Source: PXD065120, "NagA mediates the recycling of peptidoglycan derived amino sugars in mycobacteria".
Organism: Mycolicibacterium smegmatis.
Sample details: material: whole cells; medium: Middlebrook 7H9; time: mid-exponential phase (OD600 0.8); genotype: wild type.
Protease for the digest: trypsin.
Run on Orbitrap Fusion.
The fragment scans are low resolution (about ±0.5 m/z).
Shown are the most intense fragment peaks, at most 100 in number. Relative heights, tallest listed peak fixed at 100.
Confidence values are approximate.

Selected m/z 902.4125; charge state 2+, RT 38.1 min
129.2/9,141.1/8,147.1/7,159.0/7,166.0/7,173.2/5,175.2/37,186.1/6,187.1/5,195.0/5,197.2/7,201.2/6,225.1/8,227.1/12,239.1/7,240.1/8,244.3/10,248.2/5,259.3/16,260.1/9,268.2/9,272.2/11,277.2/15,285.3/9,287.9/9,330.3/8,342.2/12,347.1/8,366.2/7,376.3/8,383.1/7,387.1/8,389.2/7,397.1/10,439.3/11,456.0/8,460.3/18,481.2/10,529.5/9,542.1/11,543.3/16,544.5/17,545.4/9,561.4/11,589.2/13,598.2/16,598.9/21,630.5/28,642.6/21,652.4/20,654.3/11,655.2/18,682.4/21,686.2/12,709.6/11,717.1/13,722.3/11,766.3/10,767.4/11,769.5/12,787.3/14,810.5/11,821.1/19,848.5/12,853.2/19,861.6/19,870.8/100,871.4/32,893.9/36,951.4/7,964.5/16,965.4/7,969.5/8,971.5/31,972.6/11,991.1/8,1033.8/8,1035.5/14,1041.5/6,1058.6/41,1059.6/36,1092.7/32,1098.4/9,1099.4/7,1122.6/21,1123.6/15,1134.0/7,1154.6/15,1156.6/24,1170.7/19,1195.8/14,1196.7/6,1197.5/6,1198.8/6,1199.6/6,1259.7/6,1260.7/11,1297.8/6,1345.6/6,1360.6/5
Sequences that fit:
1. VGDDGTHSAEEVM(+15.99)ALTR [99%]
PTMs: oxidation on M13
Formula: C72H118N22O30S
Calculated monoisotopic mass: 1802.8105 Da
Precursor mass error: -0.0 ppm
Cleavages seen: 13 of 16
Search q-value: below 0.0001
Organism: Mycolicibacterium smegmatis
Stretches of unproven order: V1-D3, L15-T16
Interpreted peaks: 175.2 [y(1)], 389.2 [y(3)], 460.3 [y(4)], 964.5 [y(8)], 1035.5 [y(9)], 1122.6 [y(10)], 1259.7 [y(11)], 630.5 [y(11)^2], 1360.6 [y(12)], 709.6 [y(13)^2], 272.2 [b(3)], 387.1 [b(4)], 682.4 [b(7)], 769.5 [b(8)], 969.5 [b(10)], 1098.4 [b(11)], 1197.5 [b(12)], 951.4 [b(10)-H2O], 129.2 [a(2)], 244.3 [a(3)], 654.3 [a(7)], 965.4 [y(8) 13C], 1099.4 [b(11) 13C], 1123.6 [y(10) 13C]